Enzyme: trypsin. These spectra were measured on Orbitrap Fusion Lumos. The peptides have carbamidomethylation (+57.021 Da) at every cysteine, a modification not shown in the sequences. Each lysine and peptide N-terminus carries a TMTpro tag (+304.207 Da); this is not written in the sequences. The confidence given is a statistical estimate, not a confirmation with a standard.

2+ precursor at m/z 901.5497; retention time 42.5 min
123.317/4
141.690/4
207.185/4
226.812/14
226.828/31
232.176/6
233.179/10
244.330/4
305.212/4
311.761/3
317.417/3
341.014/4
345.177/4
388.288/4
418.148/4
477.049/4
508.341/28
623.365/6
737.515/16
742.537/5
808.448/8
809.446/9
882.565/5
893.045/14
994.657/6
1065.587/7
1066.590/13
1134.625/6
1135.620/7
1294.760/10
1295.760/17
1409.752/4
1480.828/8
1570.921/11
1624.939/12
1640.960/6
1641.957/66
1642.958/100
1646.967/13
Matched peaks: y2 +GK (508.341), y3 +D (623.365), y6 +GGA (808.448), y9 +SGI (1065.587), b1 +K (737.515), b4 +SGI (994.657), b8 (1294.760), precursor-17^2+ (893.045), tag ion (305.212), y6 iso1 (809.446)
Peptide call: KSGIGGADGK, probability 90%
Modified residues: only the fixed ones | Theoretical neutral mass: 1801.0879 Da | Precursor mass error: -1.7 ppm | Matched intensity: 22% | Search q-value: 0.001 | Precursor neutral mass: 1801.085 Da | Stretches of unproven order: S2-I4, G5-A7, G9-K10